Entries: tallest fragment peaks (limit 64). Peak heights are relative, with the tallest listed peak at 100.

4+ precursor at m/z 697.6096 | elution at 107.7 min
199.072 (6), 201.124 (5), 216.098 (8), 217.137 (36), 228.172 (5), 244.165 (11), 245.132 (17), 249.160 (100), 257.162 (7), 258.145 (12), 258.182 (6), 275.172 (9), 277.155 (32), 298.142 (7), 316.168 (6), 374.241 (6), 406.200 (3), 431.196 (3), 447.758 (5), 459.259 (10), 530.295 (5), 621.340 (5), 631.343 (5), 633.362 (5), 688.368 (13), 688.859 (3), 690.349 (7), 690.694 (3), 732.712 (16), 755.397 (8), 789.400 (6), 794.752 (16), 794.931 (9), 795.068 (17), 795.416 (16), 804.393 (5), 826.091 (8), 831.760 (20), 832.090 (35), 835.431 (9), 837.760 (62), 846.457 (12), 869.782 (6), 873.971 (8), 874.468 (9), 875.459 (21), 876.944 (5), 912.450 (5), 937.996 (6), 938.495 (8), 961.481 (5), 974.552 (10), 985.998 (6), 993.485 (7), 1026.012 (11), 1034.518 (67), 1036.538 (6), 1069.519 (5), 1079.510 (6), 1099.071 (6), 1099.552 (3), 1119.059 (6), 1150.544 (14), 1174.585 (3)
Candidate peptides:
1. YLESVKPFANEDEYKKTEEIVQK (0.99)
Chemical formula: C126H195N29O42
Calculated monoisotopic mass: 2786.4014 Da
Intensity explained: 54%
Bonds covered: 15 of 22
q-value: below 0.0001
Protein match: Peroxisomal carnitine O-octanoyltransferase (Crot, Q9DC50)
Location: 35-57
Observed mass: 2786.409 Da
Order not shown by the fragments: S4-V5, N10-E11, D12-E13, Y14-K15, T17-E19, Q22-K23
Identified fragments:
  228.17 internal VK
  244.17 y4++
  249.16 a2+
  257.16 y2-H2O+
  258.15 y2-NH3+
  275.17 y2+
  277.16 b2+
  316.17 internal PFA
  374.24 y3+
  406.20 b3+
  633.36 y10++
  732.71 y18+++
  755.40 y12++
  794.75 y20+++
  837.76 y21+++
  846.46 y7+
  875.46 y22+++
  876.94 y14++
  912.45 y15++
  974.55 y8+
  986.00 y16++
  1026.01 y17-NH3++
  1034.52 y17++

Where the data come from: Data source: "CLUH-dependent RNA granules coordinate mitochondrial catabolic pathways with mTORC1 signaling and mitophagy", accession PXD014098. The origin of the sample is Mus musculus. Experimental condition: material: primary hepatocytes; genotype: liver-specific Cluh knockout. Protease used: trypsin. Fragmentation: HCD; instrument: Q Exactive.